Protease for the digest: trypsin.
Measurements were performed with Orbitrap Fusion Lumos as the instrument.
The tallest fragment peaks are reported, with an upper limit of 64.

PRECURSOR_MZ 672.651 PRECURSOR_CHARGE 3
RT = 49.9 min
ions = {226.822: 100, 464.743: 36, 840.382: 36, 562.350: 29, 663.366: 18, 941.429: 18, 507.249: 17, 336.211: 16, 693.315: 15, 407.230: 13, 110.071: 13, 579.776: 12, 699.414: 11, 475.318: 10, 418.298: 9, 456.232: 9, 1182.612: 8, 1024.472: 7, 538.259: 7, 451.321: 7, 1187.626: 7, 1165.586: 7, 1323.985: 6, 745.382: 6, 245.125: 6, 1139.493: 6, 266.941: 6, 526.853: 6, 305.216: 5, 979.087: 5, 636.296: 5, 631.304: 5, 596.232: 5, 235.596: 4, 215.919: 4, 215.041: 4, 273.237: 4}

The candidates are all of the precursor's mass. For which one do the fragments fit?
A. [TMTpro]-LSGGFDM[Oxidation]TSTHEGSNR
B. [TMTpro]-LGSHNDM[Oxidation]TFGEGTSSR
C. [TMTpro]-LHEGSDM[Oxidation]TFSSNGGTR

[TMTpro]-LGSHNDM[Oxidation]TFGEGTSSR, candidate B. Matched b and y ions by option: 2 for A, 12 for B and 1 for C.

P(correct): 99%
Annotation: {"imm. H": 110.071, "y2-NH3": 245.125, "tag ion": 305.216, "b5^2": 407.230, "b1": 418.298, "b6-NH3^2": 456.232, "b6^2": 464.743, "b2": 475.318, "y5": 507.249, "b7^2": 538.259, "b3": 562.350, "b8-H2O^2": 579.776, "y6": 636.296, "y7": 693.315, "b4": 699.414, "y8": 840.382, "y9": 941.429, "y10-CH4SO": 1024.472, "y11-CH4SO": 1139.493}